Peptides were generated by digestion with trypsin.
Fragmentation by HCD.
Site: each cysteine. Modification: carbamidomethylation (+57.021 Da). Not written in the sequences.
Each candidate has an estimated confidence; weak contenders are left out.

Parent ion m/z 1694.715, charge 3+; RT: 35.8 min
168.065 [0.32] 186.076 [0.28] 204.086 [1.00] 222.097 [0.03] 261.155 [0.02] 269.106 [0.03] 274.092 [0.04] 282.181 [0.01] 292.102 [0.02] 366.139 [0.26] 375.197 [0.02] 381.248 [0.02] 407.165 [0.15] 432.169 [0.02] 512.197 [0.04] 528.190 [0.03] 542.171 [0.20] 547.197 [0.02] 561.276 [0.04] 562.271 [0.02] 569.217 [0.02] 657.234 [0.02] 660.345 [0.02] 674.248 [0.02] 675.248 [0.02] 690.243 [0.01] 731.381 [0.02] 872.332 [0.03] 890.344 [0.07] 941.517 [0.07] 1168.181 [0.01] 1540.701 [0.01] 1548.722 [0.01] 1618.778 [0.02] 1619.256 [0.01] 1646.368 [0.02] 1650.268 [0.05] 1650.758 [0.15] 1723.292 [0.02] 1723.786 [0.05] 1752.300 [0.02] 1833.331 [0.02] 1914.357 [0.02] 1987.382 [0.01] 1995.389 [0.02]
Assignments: y(3) = 261.155, y(4) = 375.197, y(5) = 561.276, y(6) = 660.345, y(7) = 731.381, y(9) = 941.517, b(2) = 269.106, b(3) = 432.169, b(4) = 547.197, b(5) = 675.248, b(7) = 890.344, b(7)-H2O = 872.332, ox HexNAc-2H2O = 168.065, ox HexNAc-H2O = 186.076, ox HexNAc = 204.086, ox NeuAc-H2O = 274.092, ox NeuAc = 292.102, ox HexHexNAc = 366.139, ox HexHexNAcFuc = 512.197, ox Hex2HexNAc = 528.190, ox HexHexNAcNeuAc = 657.234, Y0++ = 1548.722, Y1++ = 1650.268, Y1+Fuc++ = 1723.292, internal PIA = 282.181, internal VPIA = 381.248, Y1++ isotope = 1650.758, Y1+Fuc++ isotope = 1723.786
Possible peptides:
- MHYDQSQPPYYN[+1985.6982]VTAM[+15.9949]NVPIAVWNGGK 90%
Formula: C215H325N41O96S2
Calculated monoisotopic mass: 5081.1251 Da
Intensity explained: 82%